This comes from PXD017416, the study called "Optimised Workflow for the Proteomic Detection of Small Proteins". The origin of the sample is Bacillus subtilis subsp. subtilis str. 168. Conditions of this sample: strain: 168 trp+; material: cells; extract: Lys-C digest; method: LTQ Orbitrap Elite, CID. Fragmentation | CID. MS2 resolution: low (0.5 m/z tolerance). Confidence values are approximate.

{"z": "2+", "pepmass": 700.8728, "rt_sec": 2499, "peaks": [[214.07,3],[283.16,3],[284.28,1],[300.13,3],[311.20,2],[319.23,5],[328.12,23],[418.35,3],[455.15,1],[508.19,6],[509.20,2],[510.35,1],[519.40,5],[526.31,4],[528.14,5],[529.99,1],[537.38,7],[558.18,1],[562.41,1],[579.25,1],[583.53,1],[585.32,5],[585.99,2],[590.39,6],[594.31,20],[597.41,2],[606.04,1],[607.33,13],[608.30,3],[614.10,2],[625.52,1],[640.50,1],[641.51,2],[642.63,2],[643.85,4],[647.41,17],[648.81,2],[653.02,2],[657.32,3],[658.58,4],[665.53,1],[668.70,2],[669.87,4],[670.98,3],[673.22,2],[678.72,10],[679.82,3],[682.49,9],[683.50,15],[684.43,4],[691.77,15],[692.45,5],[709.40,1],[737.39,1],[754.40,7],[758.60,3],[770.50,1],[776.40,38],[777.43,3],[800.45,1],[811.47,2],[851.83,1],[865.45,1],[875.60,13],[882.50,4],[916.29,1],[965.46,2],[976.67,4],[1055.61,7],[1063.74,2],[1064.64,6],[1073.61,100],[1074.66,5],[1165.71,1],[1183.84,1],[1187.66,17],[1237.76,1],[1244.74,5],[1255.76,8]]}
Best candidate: (+57.02)-VGNPTVEGATVTAK 80%
Explained peaks: 1073.61 (y11) | 776.40 (y8) | 328.12 (b3) | 594.31 (y12++) | 647.41 (y7) | 1187.66 (y12) | 691.77 (prec-H2O++) | 607.33 (b6-H2O) | 875.60 (y9) | 1055.61 (y11-H2O) | 754.40 (b7) | 537.38 (y11++) | 1064.64 (b11-H2O) | 508.19 (b5-H2O) | 590.39 (y6) | 1074.66 (y11 isotope) | 1244.74 (y13) | 519.40 (y5) | 319.23 (y3) | 976.67 (y10) | 526.31 (b5) | 882.50 (b9) | 418.35 (y4) | 300.13 (a3) | 777.43 (y8 isotope) | 214.07 (b2) | 597.41 (a6) | 811.47 (b8)